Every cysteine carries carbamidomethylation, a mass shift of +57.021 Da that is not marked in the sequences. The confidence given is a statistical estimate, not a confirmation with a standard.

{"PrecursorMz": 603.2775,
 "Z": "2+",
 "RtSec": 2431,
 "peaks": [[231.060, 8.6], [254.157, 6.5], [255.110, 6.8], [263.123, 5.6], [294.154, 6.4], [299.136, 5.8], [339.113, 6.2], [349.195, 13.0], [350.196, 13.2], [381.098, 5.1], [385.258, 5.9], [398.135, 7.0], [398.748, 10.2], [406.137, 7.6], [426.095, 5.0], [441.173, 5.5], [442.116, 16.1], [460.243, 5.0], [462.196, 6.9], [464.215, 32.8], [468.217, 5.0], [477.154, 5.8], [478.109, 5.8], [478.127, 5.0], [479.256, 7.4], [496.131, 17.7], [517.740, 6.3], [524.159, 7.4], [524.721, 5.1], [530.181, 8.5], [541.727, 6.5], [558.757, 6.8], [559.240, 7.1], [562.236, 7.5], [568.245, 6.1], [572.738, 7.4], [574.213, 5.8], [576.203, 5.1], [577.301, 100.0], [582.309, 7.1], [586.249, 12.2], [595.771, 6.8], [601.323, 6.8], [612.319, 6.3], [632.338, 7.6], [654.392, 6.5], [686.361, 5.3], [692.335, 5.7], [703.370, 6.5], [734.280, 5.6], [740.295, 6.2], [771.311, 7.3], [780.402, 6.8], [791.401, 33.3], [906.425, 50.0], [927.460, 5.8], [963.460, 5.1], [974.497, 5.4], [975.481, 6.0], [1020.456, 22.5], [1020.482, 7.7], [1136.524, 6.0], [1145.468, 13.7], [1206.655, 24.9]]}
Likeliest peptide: ANNDDVLDMAK - near certain
Molecular formula: C48H80N14O20S | Theoretical neutral mass: 1204.5394 Da | Error: +0.9 ppm | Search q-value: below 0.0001 | Observed mass: 1204.540 Da | Stretches of unproven order: A1-N2, M9-K11
Fragment ions: int(DD) (231.060); y3 (349.195); b4-NH3 (398.135); y4 (464.215); b5 (530.181); y10-H2O++ (558.757); y10-NH3++ (559.240); y5 (577.301); y7 (791.401); y8 (906.425); y9 (1020.456)

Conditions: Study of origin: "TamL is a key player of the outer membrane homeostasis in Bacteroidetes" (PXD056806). Taxon: Flavobacterium johnsoniae. Sample conditions: medium: CYE medium. The protease used was trypsin. The mass spectrometer used for acquisition was timsTOF Pro.